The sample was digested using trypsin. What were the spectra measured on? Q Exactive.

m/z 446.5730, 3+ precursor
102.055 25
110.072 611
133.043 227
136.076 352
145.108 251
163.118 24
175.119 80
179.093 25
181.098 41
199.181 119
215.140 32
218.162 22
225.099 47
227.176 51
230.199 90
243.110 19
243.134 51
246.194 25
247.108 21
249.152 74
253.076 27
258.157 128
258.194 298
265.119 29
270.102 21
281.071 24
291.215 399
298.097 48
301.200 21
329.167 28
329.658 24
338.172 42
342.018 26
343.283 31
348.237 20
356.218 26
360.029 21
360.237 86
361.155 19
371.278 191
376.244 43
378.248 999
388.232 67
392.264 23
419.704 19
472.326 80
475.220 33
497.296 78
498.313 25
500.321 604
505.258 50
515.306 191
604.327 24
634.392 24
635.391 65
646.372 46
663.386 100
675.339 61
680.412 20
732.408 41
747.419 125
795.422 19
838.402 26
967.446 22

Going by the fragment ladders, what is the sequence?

The neutral mass is 1336.697 Da for the 3+ precursor at m/z 446.5730.

With water plus a proton (19.018) as the starting point, the y ladder from the C-terminus reads:
y1 291.215: +272.197 = K(+144.10)
y2 378.248: +87.033 = S
y3 515.306: +137.058 = H
y4 675.339: +160.033 = C(+57.02)
y5 838.402: +163.063 = Y
y6 967.446: +129.044 = E
From the last y ion to the whole peptide (MH+): 370.26 = a gap consistent with L/I + L/I, after taking off the terminal +144.10

b-ion ladder, read starting at the N-terminus, from a single proton (1.007):
b1 258.194: +257.187 = L/I with the terminal +144.10
b2 371.278: +113.084 = L/I
b3 500.321: +129.043 = E
b4 663.386: +163.065 = Y

The peptide matched here is [iTRAQ4plex]-LIEYC[Carbamidomethyl]HSK[iTRAQ4plex]; its mass is calculated as 1336.705 Da. These steps cannot tell L from I.

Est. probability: 99%
Explained peaks:
102.055  immonium E
110.072  immonium H
133.043  immonium C(cam)
136.076  immonium Y
145.108  tag ion
215.140  int IE-CO
225.099  int HS
230.199  a1
243.134  int IE
249.152  y3-H2O++
258.157  y3++
258.194  b1
270.102  int C[Carbamidomethyl]H-CO
291.215  y1
298.097  int C[Carbamidomethyl]H
329.167  y4-H2O++
329.658  y4-NH3++
338.172  y4++
343.283  a2
360.237  y2-H2O
371.278  b2
378.248  y2
419.704  y5++
472.326  a3
475.220  y6-H2O++
497.296  y3-H2O
500.321  b3
515.306  y3
635.391  a4
663.386  b4
675.339  y4
838.402  y5
967.446  y6